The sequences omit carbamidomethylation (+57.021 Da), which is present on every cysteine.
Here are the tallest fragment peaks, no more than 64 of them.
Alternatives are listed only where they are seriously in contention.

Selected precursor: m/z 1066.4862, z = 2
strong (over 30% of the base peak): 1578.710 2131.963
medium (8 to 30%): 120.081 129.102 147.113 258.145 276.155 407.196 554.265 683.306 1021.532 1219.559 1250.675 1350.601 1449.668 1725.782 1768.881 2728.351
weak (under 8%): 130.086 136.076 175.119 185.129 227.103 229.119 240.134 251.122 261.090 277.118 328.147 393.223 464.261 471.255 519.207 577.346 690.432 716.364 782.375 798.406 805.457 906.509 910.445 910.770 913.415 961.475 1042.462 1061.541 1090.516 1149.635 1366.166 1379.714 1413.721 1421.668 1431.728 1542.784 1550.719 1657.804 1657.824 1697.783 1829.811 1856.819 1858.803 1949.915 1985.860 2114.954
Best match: LAEQAERYEEMVEFMEK
Probability: 99%
Chemical formula: C92H142N22O32S2
Calculated mass: 2130.9602 Da
Precursor mass error: -1.1 ppm
Explained intensity: 72%
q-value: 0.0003
Precursor neutral mass: 2130.958 Da
Interpreted peaks: immonium F at 120.081 | y1-H2O at 129.102 | y1-NH3 at 130.086 | immonium Y at 136.076 | y1 at 147.113 | b2 at 185.129 | int VE at 229.119 | y2-H2O at 258.145 | int EM at 261.090 | y2 at 276.155 | int EF at 277.118 | y3 at 407.196 | y4 at 554.265 | y5 at 683.306 | y6 at 782.375 | b7 at 798.406 | y7 at 913.415 | b8 at 961.475 | y8 at 1042.462 | b9 at 1090.516 | b10 at 1219.559 | b11 at 1350.601 | a12 at 1421.668 | b12 at 1449.668 | a13 at 1550.719 | b13 at 1578.710 | a14 at 1697.783 | b14 at 1725.782 | b15 at 1856.819 | b16 at 1985.860 | p at 2131.963

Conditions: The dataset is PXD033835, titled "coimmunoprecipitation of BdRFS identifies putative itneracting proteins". The sample originates from Brachypodium distachyon. Protease: trypsin. The experiment used Q Exactive HF as its mass spectrometer. Charge deconvolution was applied to those fragments whose charge was readable.